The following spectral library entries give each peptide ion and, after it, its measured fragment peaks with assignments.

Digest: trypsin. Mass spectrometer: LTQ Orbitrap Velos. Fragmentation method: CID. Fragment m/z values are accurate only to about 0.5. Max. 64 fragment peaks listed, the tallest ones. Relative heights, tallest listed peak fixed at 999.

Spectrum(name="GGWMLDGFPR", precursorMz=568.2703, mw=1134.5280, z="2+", ms2=[(187.1, 43), (230.1, 36), (248.1, 197), (249.1, 33), (272.2, 510, "y2"), (283.1, 58, "b3-H2O"), (301.1, 244, "b3"), (320.1, 33), (356.2, 156), (363.2, 51), (403.1, 37), (404.2, 90, "a4"), (419.3, 175, "y3"), (421.2, 138), (422.2, 41), (432.2, 253, "b4"), (469.3, 41), (475.5, 49), (476.4, 391, "y4"), (477.4, 34, "y4 M+1"), (502.5, 43), (510.1, 35), (511.3, 365, "y8^2"), (517.3, 159, "a5"), (523.5, 50), (531.2, 44), (532.3, 78), (540.4, 33), (545.3, 650, "b5"), (546.4, 74, "b5 M+1"), (547.2, 41), (549.4, 160), (550.5, 158), (551.3, 36), (556.2, 35), (558.6, 129), (559.4, 273, "prec-H2O^2"), (591.4, 999, "y5"), (592.4, 91, "y5 M+1"), (642.4, 77, "b6-H2O"), (660.3, 277, "b6"), (661.5, 46, "b6 M+1"), (663.9, 36), (664.6, 65), (686.5, 35, "y6-H2O"), (689.4, 44, "a7"), (699.3, 41, "b7-H2O"), (704.5, 967, "y6"), (705.5, 129, "y6 M+1"), (717.4, 104, "b7"), (718.5, 42, "b7 M+1"), (727.6, 58), (745.6, 33), (746.5, 50), (762.7, 33), (789.4, 32), (834.9, 36), (835.5, 462, "y7"), (836.5, 91, "y7 M+1"), (846.4, 190, "b8-H2O"), (864.4, 739, "b8"), (865.4, 96, "b8 M+1"), (949.6, 72), (950.7, 36)])
Certainty: 99%